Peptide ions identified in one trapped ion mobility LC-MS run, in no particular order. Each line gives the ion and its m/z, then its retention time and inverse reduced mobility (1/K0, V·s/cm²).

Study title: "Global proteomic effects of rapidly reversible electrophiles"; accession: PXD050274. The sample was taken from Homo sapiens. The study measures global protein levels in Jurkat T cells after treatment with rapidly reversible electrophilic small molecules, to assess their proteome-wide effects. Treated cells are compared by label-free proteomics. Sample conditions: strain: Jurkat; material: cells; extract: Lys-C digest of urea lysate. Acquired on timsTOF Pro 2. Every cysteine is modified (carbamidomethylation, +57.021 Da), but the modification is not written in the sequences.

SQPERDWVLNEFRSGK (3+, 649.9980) RT 30.6 min; 1/K0 = 0.914
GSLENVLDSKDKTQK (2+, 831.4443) RT 22.1 min; 1/K0 = 1.118
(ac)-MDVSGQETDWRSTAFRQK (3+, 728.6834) RT 31.2 min; 1/K0 = 0.966
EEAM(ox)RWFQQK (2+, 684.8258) RT 23.2 min; 1/K0 = 0.963
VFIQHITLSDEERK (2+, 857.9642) RT 26.6 min; 1/K0 = 1.132
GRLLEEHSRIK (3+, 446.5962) RT 15.3 min; 1/K0 = 0.773
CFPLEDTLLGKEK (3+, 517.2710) RT 36.3 min; 1/K0 = 0.832
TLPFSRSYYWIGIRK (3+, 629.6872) RT 35.0 min; 1/K0 = 0.906
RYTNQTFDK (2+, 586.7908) RT 15.9 min; 1/K0 = 0.897
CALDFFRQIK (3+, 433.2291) RT 36.1 min; 1/K0 = 0.762
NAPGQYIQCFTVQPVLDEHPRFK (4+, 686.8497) RT 36.4 min; 1/K0 = 0.901
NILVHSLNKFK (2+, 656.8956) RT 25.4 min; 1/K0 = 1.014
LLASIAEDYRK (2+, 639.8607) RT 26.6 min; 1/K0 = 0.995
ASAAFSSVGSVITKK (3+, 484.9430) RT 27.6 min; 1/K0 = 0.802
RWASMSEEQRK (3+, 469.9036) RT 15.8 min; 1/K0 = 0.788
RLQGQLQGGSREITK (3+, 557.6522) RT 17.1 min; 1/K0 = 0.847
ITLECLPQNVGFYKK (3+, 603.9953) RT 34.5 min; 1/K0 = 0.846
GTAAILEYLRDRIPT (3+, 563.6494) RT 43.1 min; 1/K0 = 0.793
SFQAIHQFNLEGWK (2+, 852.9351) RT 36.3 min; 1/K0 = 1.107
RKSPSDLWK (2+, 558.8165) RT 19.1 min; 1/K0 = 0.888
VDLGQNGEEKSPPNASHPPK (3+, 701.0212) RT 17.7 min; 1/K0 = 0.973
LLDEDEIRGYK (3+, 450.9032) RT 26.0 min; 1/K0 = 0.767
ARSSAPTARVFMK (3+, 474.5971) RT 19.8 min; 1/K0 = 0.833
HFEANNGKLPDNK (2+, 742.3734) RT 16.3 min; 1/K0 = 1.009
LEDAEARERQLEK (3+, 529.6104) RT 17.3 min; 1/K0 = 0.803
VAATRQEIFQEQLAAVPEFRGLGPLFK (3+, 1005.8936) RT 44.1 min; 1/K0 = 1.109
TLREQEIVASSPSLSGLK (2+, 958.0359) RT 30.4 min; 1/K0 = 1.156
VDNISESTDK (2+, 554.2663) RT 15.9 min; 1/K0 = 0.869
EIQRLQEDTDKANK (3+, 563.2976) RT 15.5 min; 1/K0 = 0.842
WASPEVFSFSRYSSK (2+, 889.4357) RT 35.5 min; 1/K0 = 1.155
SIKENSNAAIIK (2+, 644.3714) RT 18.7 min; 1/K0 = 0.975
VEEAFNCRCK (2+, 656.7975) RT 16.7 min; 1/K0 = 0.944
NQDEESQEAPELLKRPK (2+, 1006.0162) RT 22.0 min; 1/K0 = 1.173
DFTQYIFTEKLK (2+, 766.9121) RT 38.8 min; 1/K0 = 1.066
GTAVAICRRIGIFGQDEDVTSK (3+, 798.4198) RT 30.7 min; 1/K0 = 0.968
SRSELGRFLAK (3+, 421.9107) RT 23.4 min; 1/K0 = 0.732
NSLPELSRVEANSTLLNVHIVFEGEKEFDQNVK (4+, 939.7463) RT 42.2 min; 1/K0 = 1.135
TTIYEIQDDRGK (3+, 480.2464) RT 22.6 min; 1/K0 = 0.762
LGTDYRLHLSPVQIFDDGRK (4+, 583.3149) RT 34.5 min; 1/K0 = 0.828
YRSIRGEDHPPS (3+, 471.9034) RT 14.7 min; 1/K0 = 0.726
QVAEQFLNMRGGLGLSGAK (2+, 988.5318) RT 35.3 min; 1/K0 = 1.211
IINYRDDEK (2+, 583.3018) RT 17.3 min; 1/K0 = 0.892
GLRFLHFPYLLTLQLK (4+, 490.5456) RT 45.5 min; 1/K0 = 0.788
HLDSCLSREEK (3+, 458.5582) RT 15.4 min; 1/K0 = 0.785